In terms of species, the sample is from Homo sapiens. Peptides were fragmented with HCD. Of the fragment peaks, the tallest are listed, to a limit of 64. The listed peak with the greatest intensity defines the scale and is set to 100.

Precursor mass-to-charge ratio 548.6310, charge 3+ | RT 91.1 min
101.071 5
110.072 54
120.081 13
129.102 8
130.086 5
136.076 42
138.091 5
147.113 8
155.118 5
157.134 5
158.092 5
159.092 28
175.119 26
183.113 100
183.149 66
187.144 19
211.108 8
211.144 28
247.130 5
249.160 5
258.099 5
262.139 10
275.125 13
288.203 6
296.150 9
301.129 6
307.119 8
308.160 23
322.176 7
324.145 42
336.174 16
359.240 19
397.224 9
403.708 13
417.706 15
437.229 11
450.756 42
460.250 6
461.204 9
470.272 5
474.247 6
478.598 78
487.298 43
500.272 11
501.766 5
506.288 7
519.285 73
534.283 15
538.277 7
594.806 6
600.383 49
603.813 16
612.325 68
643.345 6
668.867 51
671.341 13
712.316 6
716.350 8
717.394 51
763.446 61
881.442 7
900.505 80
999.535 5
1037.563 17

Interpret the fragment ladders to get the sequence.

Neutral mass 1642.871 Da (precursor m/z 548.6310, 3+).

y series, read from the C-terminus, beginning at water plus a proton (19.018):
y1 175.119: +156.101 = R
y2 288.203: +113.084 = L/I
y3 359.240: +71.037 = A
y4 487.298: +128.058 = Q
y5 600.383: +113.085 = L/I
y6 763.446: +163.063 = Y
y7 900.505: +137.059 = H
y8 1037.563: +137.058 = H
From the final y ion to the whole peptide (MH+): 606.32 = a gap, left open

b ions read from the N-terminal end; the starting point is a proton (1.007):
b? 211.108: +210.101 = a gap, left open
b? 308.160: +97.052 = P
b? 881.442: +573.282 = a gap, left open

From b 308.160, y 1037.563 and the neutral mass: 299.16 = a gap consistent with L/I + W

These singly charged ions give only part of the sequence: <gap 210.101>P<gap 299.16>HHYLQALR. L stands for leucine or isoleucine, which have the same mass.

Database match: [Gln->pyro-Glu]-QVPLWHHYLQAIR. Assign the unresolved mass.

210.101 = [Gln->pyro-Glu]-QV (calculated 210.100)
299.16 = LW (calculated 299.163)
Calculated mass 1642.873 Da; observed 1642.871 Da.

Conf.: 0.99
Labelled peaks: Imm-Q 101.07 | Imm-H 110.07 | Imm-Y 136.08 | y1-NH3 158.09 | Imm-W 159.09 | y1 175.12 | a2 183.11 | int(PL-CO) 183.15 | b2 211.11 | int(PL) 211.14 | int(HH-CO) 247.13 | int(HH) 275.13 | y2 288.20 | int(WH-CO) 296.15 | int(HY) 301.13 | b3 308.16 | int(WH) 324.15 | y3 359.24 | int(PLW) 397.22 | int(LWH) 437.23 | y7++ 450.76 | int(WHH) 461.20 | y4-NH3 470.27 | y11+++ 478.60 | y4 487.30 | y8++ 519.29 | int(PLWH) 534.28 | y5 600.38 | y9-NH3++ 603.81 | y9++ 612.33 | y10++ 668.87 | int(PLWHH) 671.34 | y11++ 717.39 | y6 763.45 | b7 881.44 | y7 900.51 | y8 1037.56